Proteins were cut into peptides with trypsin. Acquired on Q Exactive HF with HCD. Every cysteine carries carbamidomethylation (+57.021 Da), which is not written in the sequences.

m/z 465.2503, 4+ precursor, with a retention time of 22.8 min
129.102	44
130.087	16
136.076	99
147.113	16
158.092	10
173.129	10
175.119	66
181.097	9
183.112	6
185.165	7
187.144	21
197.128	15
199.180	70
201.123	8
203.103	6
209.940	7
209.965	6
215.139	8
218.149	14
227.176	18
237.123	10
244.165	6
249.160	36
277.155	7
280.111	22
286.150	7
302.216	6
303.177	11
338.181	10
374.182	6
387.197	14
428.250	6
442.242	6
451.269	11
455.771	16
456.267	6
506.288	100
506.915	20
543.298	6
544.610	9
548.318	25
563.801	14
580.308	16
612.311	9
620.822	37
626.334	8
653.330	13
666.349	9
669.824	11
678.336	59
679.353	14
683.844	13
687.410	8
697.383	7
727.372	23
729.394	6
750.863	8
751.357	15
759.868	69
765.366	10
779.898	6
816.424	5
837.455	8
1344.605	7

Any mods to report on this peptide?
No modifications to list.

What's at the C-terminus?
Arginine, symbol R.

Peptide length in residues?
16 residues in total.

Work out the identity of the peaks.
175.119 y1 +R, 387.197 y3 +PD, 727.372 y7, 442.242 y8 2+ +R, 506.288 y9 2+ +K, 563.801 y10 2+ +D, 620.822 y11 2+ +N, 678.336 y12 2+ +D, 759.868 y13 2+ +Y, 506.915 y13 3+, 544.610 y14 3+ +I, 227.176 b2 +LL, 158.092 y1-NH3, 612.311 y6-H2O, 669.824 y12-NH3 2+, 750.863 y13-H2O 2+, 751.357 y13-NH3 2+, 199.180 a2, 197.128 VP internal, 249.160 IY-CO internal, 277.155 IY internal, 136.076 imm(Y)

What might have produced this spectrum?
LLIYDNDKRPSGVPDR
Conf.: 0.99

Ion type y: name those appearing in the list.
y1, y3, y7, y8, y9, y10, y11, y12, y13 and y14.

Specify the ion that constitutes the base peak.
m/z 506.288 is labelled y9 2+, which refers to the last 9 residues (KRPSGVPDR), charge 2+.

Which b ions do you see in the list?
b2.